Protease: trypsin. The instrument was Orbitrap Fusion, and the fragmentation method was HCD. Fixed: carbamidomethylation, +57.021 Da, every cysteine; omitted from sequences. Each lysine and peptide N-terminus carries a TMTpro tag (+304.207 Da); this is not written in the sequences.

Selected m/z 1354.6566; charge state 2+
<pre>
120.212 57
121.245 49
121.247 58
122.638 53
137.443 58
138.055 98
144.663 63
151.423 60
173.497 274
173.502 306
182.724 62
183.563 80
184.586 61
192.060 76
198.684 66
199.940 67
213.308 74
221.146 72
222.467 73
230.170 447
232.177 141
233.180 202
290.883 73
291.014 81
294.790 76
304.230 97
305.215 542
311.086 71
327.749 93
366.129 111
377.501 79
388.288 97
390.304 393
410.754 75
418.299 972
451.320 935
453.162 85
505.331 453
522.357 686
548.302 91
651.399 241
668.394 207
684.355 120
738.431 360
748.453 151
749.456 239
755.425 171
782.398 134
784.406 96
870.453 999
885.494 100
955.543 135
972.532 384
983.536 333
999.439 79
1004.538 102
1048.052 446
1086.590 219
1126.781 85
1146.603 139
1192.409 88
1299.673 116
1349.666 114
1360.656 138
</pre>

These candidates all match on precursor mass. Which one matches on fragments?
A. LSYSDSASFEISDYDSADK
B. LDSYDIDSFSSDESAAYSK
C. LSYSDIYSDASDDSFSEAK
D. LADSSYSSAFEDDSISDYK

Answer C: LSYSDIYSDASDDSFSEAK.

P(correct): 99%
Ion assignments: 305.22 -> intact tag, 366.13 -> int. YSD, 390.30 -> a1, 418.30 -> b1, 451.32 -> y1, 453.16 -> int. SYSD, 505.33 -> b2, 522.36 -> y2, 651.40 -> y3, 668.39 -> b3, 738.43 -> y4, 755.43 -> b4, 870.45 -> b5, 885.49 -> y5, 955.54 -> a6, 972.53 -> y6, 983.54 -> b6, 1146.60 -> b7, 1360.66 -> y10